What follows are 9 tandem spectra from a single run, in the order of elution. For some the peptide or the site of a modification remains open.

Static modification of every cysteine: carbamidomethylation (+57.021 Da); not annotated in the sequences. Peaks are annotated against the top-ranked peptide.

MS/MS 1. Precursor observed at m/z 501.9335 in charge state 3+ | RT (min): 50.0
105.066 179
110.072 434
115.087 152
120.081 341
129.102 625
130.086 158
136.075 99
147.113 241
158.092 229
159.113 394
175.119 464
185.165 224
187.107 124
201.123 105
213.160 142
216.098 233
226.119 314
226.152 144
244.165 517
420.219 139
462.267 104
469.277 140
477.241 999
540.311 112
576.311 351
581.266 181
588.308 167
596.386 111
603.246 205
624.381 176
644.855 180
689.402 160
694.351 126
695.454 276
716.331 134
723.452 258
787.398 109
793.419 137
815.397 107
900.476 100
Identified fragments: 477.241 y5; 175.119 y1; 110.072 imm. H; 576.311 y6; 216.098 b2; 158.092 y1-NH3; 185.165 int IV-CO; 603.246 b5; 644.855 y12 2+; 588.308 y11 2+; 689.402 y7; 213.160 int IV; 420.219 y4; 716.331 b6; 815.397 b7
Possible identities:
1) SQIHDIVLVGGSTR and a sodium ion in place of a proton (+21.982 Da), position not fixed by the fragments	probable

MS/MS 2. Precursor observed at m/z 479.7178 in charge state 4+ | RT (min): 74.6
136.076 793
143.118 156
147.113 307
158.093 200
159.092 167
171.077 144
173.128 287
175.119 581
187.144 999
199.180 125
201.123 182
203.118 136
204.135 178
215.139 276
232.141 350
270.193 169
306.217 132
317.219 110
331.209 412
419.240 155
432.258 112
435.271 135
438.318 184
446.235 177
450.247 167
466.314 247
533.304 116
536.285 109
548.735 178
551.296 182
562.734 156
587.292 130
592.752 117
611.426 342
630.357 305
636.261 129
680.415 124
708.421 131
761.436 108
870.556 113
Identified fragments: 136.076 imm. Y; 175.119 y1; 331.209 y3; 232.141 y2; 173.128 a2; 158.093 y1-NH3; 201.123 b2; 446.235 y4; 592.752 y10 2+
Possible identities:
1) LSPPYSSPQEFAQDVGR, carrying a calcium ion in place of two protons (+37.947 Da) at an undetermined site	possible

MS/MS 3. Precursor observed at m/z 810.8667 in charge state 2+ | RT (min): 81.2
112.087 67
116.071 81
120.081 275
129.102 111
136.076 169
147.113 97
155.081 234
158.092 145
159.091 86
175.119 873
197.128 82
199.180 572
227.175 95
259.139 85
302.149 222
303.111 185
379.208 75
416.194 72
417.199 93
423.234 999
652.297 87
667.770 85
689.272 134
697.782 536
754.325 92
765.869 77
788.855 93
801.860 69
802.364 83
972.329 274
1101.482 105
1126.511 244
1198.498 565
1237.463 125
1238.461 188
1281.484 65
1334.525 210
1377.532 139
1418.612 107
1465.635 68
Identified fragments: 423.234 y3; 175.119 y1; 199.180 a2; 1198.498 b11; 697.782 y12 2+; 120.081 imm. F; 155.081 int PG; 302.149 int PGF; 158.092 y1-NH3; 1377.532 y12-NH3; 689.272 y12-NH3 2+; 227.175 b2; 754.325 y13 2+; 259.139 y2-NH3; 802.364 p-H2O 2+ 13C; 801.860 p-H2O 2+; 112.087 imm. R-NH3
Possible identities:
1) IIPGFMCQGGDFTR, carrying a sodium ion in place of a proton (+21.982 Da) at an undetermined site	unlikely

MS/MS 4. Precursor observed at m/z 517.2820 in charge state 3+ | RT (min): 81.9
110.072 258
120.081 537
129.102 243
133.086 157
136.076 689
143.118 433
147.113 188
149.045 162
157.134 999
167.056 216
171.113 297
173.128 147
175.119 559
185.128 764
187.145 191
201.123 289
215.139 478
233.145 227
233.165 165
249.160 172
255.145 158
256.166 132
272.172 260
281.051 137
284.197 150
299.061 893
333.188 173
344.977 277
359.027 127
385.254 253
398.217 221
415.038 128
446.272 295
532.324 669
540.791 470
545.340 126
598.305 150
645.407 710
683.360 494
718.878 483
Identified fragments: 157.134 a2; 185.128 b2; 175.119 y1; 683.360 y13 2+; 718.878 y14 2+; 446.272 y4; 333.188 y3; 284.197 int VLA; 598.305 y11 2+; 256.166 b3; 545.340 y5
Possible identities:
1) LAAVDATVNQVLASR with a sodium ion in place of a proton (+21.982 Da) (unlocalised)	probable

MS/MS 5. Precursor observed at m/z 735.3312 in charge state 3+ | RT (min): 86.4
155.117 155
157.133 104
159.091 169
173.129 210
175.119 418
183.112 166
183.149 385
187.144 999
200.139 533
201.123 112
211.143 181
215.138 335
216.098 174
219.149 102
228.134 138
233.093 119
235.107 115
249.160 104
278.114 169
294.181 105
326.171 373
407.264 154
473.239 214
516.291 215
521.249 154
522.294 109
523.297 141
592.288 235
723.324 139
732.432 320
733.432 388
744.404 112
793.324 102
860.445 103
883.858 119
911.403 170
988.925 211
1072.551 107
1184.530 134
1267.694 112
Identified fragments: 200.139 a2; 175.119 y1; 592.288 y5; 988.925 y17 2+; 911.403 y8; 521.249 y4; 723.324 y6; 228.134 b2; 1184.530 y10; 883.858 y15 2+
Possible identities:
1) NLPIENTTDCLSTMASVCR, carrying a sodium ion in place of a proton (+21.982 Da) at an undetermined site	possible

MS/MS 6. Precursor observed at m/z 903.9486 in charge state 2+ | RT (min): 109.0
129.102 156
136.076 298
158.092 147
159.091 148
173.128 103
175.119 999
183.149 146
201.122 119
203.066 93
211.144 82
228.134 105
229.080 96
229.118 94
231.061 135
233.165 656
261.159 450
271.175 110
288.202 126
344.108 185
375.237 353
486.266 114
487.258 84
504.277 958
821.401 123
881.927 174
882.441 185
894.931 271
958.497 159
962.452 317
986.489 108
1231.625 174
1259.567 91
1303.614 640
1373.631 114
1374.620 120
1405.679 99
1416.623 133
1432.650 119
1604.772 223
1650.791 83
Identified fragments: 175.119 y1; 504.277 y4; 233.165 a2; 1303.614 b12; 261.159 b2; 375.237 y3; 958.497 a9; 158.092 y1-NH3; 1416.623 y13-NH3; 288.202 y2; 821.401 y7; 1432.650 b13; 201.122 int LS; 486.266 y4-H2O; 271.175 y2-NH3; 986.489 b9; 228.134 int IGG; 173.128 int LS-CO
Possible identities:
1) LFIGGLSFETTDESLR, carrying a sodium ion in place of a proton (+21.982 Da) at an undetermined site	possible

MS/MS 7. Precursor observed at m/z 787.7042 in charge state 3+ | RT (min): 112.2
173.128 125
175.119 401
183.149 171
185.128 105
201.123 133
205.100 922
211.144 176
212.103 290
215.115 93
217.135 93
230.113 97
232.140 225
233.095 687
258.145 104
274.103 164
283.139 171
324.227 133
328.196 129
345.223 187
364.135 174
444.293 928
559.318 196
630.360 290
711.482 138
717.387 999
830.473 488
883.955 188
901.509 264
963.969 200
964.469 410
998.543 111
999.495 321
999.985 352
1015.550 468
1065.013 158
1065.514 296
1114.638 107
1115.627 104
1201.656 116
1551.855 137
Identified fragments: nothing assigned
Possible identities: no peptide assigned

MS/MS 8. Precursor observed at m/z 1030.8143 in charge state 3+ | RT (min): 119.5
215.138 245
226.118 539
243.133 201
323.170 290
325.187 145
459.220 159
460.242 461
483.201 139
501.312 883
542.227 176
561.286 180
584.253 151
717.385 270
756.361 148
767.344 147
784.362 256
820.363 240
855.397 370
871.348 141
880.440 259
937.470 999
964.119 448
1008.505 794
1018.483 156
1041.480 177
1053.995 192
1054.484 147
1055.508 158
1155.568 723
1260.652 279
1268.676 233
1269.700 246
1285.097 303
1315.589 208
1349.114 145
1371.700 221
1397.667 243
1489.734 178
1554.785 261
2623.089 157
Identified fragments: 937.470 y8; 501.312 y4; 1008.505 y9; 1155.568 y10; 226.118 int PQ; 460.242 y8-H2O 2+; 964.119 y26 3+; 323.170 int PPQ; 717.385 y6; 1554.785 y14; 880.440 y7; 215.138 int TL; 1268.676 y11; 1053.995 y19 2+; 1018.483 y18 2+; 871.348 b8; 483.201 int PPQC
Possible identities:
1) AEPPQCTSLAWSADGQTLFAGYTDNLVR, carrying a sodium ion in place of a proton (+21.982 Da) at an undetermined site	possible

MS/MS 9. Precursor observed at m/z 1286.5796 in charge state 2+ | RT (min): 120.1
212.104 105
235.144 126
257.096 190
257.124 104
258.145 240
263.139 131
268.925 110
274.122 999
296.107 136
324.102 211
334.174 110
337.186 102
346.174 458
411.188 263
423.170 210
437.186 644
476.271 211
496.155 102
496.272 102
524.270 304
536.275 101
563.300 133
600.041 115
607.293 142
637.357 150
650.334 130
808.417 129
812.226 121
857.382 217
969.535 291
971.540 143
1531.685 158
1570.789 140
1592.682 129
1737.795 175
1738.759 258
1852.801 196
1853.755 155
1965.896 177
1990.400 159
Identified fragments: 274.122 b2; 437.186 b3; 258.145 y2-H2O; 476.271 y4; 324.102 int CY; 423.170 int CYV; 1852.801 y17; 1965.896 y18; 1737.795 y16; 607.293 b5; 296.107 int CY-CO; 563.300 y5; 263.139 int YV; 650.334 y6; 1592.682 b13; 808.417 y8; 235.144 int YV-CO; 334.174 int YVA
Possible identities:
1) LCYVALDFEQEMATAASSSSLEK with a sodium ion in place of a proton (+21.982 Da); the site is not settled	possible

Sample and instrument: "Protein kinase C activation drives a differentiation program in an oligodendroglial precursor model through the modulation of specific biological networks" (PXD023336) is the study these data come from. Sample from Homo sapiens. Whole-cell protein extraction, FASP digestion with trypsin, C18 desalting; nanoLC C18 with 2 h gradient, Q Exactive top-10 DDA, MaxQuant label-free quantification (MaxLFQ). The sample: strain: MO3.13 oligodendroglial cell line; material: cells; treatment: untreated control; medium: DMEM high glucose with 10% FBS. The protease here was trypsin. Acquisition: HCD on Q Exactive.